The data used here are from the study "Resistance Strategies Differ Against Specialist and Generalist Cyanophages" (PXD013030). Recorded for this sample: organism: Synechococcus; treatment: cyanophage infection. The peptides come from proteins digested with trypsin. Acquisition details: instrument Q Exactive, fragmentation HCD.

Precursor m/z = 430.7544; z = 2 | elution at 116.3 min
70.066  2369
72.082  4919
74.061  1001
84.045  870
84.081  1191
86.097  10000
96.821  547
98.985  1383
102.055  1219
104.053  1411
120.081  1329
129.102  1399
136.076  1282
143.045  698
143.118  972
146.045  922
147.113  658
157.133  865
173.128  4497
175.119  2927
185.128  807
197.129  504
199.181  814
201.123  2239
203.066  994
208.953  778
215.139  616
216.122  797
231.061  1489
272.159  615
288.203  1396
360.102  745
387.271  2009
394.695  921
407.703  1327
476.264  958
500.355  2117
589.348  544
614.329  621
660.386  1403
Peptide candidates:
1. SLALAVMR	confident
Observed mass: 859.494 Da
Assigned peaks: 72.082 [immonium V]; 86.097 [immonium L/I]; 104.053 [immonium M]; 157.133 [LA-CO internal]; 173.128 [a2]; 175.119 [y1]; 185.128 [LA internal]; 201.123 [b2]; 272.159 [b3]; 476.264 [y4]; 589.348 [y5]; 660.386 [y6]